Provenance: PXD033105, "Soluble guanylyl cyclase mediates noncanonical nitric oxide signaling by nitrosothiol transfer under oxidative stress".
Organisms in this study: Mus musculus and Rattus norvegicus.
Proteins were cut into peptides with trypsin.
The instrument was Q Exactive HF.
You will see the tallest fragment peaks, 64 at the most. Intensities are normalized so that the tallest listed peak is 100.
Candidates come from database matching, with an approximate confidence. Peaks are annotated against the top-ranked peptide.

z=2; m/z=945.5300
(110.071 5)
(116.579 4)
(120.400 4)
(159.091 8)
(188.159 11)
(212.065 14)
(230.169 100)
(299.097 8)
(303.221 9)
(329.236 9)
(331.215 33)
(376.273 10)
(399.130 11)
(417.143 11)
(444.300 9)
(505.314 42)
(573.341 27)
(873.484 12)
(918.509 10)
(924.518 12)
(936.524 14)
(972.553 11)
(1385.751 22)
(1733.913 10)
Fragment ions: intact tag at 230.169, a1 at 303.221, b1 at 331.215, y1 at 376.273, b2 at 444.300, y2 at 505.314, b3 at 573.341, b6 at 873.484, y6 at 918.509, precursor-H2O++ at 936.524, b7 at 972.553, b11 at 1385.751
Top hit: (+229.16)-TIETQAVNALDEK(+229.16)
Confidence: high, 99%
Could also be: nothing close
Elemental formula: C76[13C]8H142N18[15N]2O28 | Calculated monoisotopic mass: 1889.0512 Da | Matched intensity: 74% | Cleavages seen: 7 of 12 | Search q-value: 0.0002 | Protein: Leucine zipper transcription factor-like protein 1 (Lztfl1, Q562C6) | Organism: Rattus norvegicus | Observed mass: 1889.045 Da